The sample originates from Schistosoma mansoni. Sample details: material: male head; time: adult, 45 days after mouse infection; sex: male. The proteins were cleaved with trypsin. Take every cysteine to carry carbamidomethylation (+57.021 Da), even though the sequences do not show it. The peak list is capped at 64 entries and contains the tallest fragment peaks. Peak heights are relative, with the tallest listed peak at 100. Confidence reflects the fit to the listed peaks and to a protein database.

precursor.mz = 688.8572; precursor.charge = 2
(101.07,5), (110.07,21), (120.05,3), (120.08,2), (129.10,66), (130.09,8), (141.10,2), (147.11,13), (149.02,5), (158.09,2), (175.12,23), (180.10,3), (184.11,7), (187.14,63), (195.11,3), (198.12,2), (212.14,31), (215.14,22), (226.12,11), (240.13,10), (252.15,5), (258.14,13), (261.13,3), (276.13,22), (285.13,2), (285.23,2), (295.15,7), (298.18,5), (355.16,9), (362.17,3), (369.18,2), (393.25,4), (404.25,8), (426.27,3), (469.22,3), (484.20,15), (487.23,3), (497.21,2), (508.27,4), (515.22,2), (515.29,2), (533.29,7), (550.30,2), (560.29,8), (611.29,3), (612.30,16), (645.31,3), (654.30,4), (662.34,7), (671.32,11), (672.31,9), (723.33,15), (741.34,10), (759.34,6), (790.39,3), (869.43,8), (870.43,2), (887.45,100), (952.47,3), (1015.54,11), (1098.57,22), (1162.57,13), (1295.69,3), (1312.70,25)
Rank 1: TLM(+15.99)KPQEEKEK (prob. 0.99)
Theoretical neutral mass: 1375.7017 Da | Error: -1.4 ppm
Ion assignments:
- Imm-Q, 101.07
- y1-H2O, 129.10
- y1-NH3, 130.09
- y1, 147.11
- a2, 187.14
- int(PQ-CO), 198.12
- b2, 215.14
- int(PQ), 226.12
- y2-H2O, 258.14
- int(LM(+15.99)), 261.13
- b3-CH4SO, 298.18
- int(PQE), 355.16
- b3, 362.17
- y3, 404.25
- b4-CH4SO, 426.27
- int(PQEE), 484.20
- y8(2+), 508.27
- y4-H2O, 515.29
- y4, 533.29
- int(PQEEK), 612.30
- y5-NH3, 645.31
- y5, 662.34
- int(PQEEKE), 741.34
- y6, 790.39
- y7-H2O, 869.43
- y7-NH3, 870.43
- y7, 887.45
- y8, 1015.54
- y9-CH4SO, 1098.57
- y9, 1162.57